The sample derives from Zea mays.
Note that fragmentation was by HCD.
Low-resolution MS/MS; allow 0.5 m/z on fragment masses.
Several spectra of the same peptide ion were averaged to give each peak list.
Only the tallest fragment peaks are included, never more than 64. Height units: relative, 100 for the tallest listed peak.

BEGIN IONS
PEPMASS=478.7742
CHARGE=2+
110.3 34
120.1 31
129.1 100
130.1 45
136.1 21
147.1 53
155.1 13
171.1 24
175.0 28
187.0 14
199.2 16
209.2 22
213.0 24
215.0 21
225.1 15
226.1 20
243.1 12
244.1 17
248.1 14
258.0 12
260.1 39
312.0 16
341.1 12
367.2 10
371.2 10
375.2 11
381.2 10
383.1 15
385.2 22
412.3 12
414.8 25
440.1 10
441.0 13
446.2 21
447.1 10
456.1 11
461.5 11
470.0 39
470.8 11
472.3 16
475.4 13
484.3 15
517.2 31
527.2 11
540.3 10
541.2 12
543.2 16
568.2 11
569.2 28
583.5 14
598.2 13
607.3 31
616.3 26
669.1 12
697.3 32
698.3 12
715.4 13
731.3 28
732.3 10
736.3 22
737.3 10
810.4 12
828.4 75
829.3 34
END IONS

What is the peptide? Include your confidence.
KPDVAGELK - 99%

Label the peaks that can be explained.
129.1: y1-H2O+
147.1: y1+
209.2: b2-NH3+
226.1: b2+
243.1: y2-NH3+
260.1: y2+
341.1: b3+
371.2: y3-H2O+
414.8: y8++
440.1: b4+
446.2: y4+
470.0: parent-H2O++
517.2: y5+
568.2: b6+
616.3: y6+
697.3: b7+
698.3: b7+ iso1
731.3: y7+
732.3: y7+ iso1
810.4: b8+
828.4: y8+
829.3: y8+ iso1

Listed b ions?
b2, b3, b4, b6, b7 and b8.

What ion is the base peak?
The peak at m/z 129.1 belongs to y1-H2O+, i.e. the last residue (K), charge 1+ after loss of water.

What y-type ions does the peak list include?
y1, y2, y4, y5, y6, y7 and y8.